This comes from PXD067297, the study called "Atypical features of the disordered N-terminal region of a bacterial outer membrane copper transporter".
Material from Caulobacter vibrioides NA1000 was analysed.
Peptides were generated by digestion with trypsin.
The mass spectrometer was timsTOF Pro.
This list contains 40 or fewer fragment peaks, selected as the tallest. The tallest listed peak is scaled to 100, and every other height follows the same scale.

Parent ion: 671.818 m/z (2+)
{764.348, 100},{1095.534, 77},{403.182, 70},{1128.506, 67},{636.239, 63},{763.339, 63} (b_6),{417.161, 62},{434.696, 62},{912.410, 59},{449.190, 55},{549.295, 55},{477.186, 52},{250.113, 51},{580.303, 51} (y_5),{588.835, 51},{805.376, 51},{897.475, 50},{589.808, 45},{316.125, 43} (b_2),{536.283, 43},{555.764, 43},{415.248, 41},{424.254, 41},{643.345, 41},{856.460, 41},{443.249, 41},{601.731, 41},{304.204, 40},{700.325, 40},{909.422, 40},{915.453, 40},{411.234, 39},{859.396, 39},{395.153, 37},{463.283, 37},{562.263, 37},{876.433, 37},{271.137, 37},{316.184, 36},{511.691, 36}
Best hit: WEYQGVFAITE
Probability: 40%
Runners-up: none close